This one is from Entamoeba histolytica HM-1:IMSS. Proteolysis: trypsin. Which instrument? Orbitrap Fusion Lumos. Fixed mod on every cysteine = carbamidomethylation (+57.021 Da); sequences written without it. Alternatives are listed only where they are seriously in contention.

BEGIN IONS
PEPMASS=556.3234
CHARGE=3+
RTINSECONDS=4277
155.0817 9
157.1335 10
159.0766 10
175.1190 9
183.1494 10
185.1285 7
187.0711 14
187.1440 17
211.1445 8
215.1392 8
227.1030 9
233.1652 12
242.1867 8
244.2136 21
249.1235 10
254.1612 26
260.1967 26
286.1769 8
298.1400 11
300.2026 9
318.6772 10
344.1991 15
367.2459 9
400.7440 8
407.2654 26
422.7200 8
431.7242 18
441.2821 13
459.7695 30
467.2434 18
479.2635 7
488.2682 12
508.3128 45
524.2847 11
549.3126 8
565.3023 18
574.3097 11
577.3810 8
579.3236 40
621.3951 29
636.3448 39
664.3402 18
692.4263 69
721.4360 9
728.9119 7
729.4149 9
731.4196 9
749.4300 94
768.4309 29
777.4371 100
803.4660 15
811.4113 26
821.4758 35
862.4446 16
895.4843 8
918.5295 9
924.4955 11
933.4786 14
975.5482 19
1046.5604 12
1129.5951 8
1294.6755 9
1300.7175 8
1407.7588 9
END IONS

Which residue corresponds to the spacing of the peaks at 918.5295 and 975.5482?
That is a gap of 57.0187, so it matches glycine (G) (residue mass 57.0215).

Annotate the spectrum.
260.1967 -> y2; 407.2654 -> y3; 508.3128 -> y4; 621.3951 -> y5; 692.4263 -> y6; 821.4758 -> y7; 918.5295 -> y8; 459.7695 -> y8^2+; 975.5482 -> y9; 1300.7175 -> y12; 728.9119 -> y13^2+; 777.4371 -> y14^2+; 211.1445 -> b2; 367.2459 -> b3; 577.3810 -> b5; 749.4300 -> b7; 488.2682 -> b9^2+; 1046.5604 -> b10; 1407.7588 -> b13; 242.1867 -> y2-H2O; 803.4660 -> y7-H2O; 768.4309 -> y14-H2O^2+; 175.1190 -> b3-H2O^2+; 731.4196 -> b7-H2O; 479.2635 -> b9-H2O^2+; 183.1494 -> a2; 721.4360 -> a7; 155.0817 -> int GP; 157.1335 -> int AL-CO; 185.1285 -> int AL; 187.1440 -> int LT-CO; 215.1392 -> int LT; 227.1030 -> int PE; 249.1235 -> int TF; 254.1612 -> int PR; 286.1769 -> int ALT; 298.1400 -> int PEA; 579.3236 -> int PRPLD; 636.3448 -> int PRPLDG; 729.4149 -> y13^2+ isotope

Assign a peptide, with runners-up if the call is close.
IPRPLDGPEALTFLK
Probability: 0.99

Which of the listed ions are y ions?
y2, y3, y4, y5, y6, y7, y8, y9, y12, y13 and y14.

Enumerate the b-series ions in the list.
b2, b3, b5, b7, b9, b10 and b13.

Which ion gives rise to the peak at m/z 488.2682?
The m/z 488.2682 peak is b9^2+, meaning the first 9 residues (IPRPLDGPE), charge 2+.

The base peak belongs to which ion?
At m/z 777.4371 the ion is y14^2+, which denotes the last 14 residues (PRPLDGPEALTFLK), charge 2+.